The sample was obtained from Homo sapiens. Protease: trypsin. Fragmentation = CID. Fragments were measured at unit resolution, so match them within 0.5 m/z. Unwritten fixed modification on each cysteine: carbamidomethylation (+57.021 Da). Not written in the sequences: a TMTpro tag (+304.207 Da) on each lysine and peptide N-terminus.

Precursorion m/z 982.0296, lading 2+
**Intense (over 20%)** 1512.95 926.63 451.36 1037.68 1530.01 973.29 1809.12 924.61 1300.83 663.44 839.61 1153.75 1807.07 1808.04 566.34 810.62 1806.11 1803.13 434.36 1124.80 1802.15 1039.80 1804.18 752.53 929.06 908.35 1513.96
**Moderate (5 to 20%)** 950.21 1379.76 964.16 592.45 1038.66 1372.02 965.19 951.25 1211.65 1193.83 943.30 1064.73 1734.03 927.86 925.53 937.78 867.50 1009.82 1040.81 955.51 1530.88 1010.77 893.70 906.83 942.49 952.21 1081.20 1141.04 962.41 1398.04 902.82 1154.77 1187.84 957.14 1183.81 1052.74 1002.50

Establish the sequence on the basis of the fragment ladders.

The neutral mass of the precursor (m/z 982.0296, 2+) is 1962.045 Da.

From the C-terminus, the y series, with water plus one proton (19.018) as its origin:
y1 451.36: +432.34 = K(+304.21)
y2 566.34: +114.98 = D
y3 752.53: +186.19 = W
y4 839.61: +87.08 = S
y5 926.63: +87.02 = S
y6 1039.80: +113.17 = L/I
y7 1153.75: +113.95 = N
y8 1300.83: +147.08 = F
y ion 1530.01: +229.18 = tentatively D + N, or Q + T, order unknown
Taking the last y ion from MH+ leaves 433.04 = E with the terminal +304.21

Starting from a proton (1.007), the b series reads from the N-terminus:
b1 434.36: +433.35 = E with the terminal +304.21
b3 592.45: +158.09 = tentatively A + S, or G + T, order unknown
b4 663.44: +70.99 = A
b5 810.62: +147.18 = F
b6 924.61: +113.99 = N
b7 1037.68: +113.07 = L/I
b8 1124.80: +87.12 = S
b9 1211.65: +86.85 = S
b11 1512.95: +301.30 = tentatively D + W, order unknown
MH+ - H2O - last b ion: 432.09 = K(+304.21)

Together the steps give E[158.09 Da]AFNLSSWDK, with each open stretch written as its mass. I and L are not distinguished.

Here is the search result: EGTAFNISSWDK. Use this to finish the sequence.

GT accounts for the 158.09 gap (calc. 158.069).
Its calculated mass is 1962.034 Da, and the precursor gives 1962.045.

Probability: 99%
Assignments: 434.36 (b1); 451.36 (y1); 566.34 (y2); 592.45 (b3); 663.44 (b4); 752.53 (y3); 810.62 (b5); 839.61 (y4); 924.61 (b6); 925.53 (b6 13C); 926.63 (y5); 973.29 (precursor-H2O++); 1037.68 (b7); 1038.66 (b7 13C); 1039.80 (y6); 1040.81 (y6 13C); 1124.80 (b8); 1153.75 (y7); 1154.77 (y7 13C); 1183.81 (a9); 1193.83 (b9-H2O); 1211.65 (b9); 1300.83 (y8); 1379.76 (b10-H2O); 1512.95 (b11); 1513.96 (b11 13C); 1530.01 (y11); 1530.88 (y11 13C)